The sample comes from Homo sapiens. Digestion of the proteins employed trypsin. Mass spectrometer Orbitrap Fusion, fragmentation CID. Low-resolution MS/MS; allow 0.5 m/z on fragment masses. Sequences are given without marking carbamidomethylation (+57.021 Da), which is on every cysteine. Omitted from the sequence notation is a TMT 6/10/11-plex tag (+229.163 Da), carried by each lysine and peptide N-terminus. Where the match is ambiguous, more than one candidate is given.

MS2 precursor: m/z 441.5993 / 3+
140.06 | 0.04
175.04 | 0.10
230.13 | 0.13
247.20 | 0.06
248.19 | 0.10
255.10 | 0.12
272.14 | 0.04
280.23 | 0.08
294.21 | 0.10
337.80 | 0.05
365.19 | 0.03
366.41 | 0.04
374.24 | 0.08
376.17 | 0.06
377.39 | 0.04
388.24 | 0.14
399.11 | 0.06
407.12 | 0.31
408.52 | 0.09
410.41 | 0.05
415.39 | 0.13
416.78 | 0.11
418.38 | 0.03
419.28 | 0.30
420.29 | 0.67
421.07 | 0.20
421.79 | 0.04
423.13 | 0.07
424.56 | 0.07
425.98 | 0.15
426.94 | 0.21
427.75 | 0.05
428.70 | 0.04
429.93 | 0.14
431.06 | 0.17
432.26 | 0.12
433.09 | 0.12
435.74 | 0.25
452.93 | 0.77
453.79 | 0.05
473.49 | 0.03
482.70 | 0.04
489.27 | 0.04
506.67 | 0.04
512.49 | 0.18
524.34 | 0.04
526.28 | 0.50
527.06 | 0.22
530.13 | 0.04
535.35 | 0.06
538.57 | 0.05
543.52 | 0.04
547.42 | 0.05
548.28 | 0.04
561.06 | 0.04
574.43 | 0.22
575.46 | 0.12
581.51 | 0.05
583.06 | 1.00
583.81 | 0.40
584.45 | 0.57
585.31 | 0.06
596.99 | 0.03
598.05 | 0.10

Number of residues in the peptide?
7 residues in total.

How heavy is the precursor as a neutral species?
In daltons, 1321.776, from (m/z − 1.00728) × 3.

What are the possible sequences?
KSTEFPR
Posterior probability: 99%

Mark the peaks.
175.04: y1
255.10: y2-NH3
272.14: y2
294.21: b1++
388.24: b3++
419.28: y3
435.74: p-H2O+++
452.93: b4++
526.28: b5++

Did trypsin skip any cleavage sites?
Missed sites: 1, after K1.

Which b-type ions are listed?
b1, b3, b4 and b5.

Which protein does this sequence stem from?
Proliferation marker protein Ki-67 (MKI67, P46013), residues 107 to 113.

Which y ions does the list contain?
y1, y2 and y3.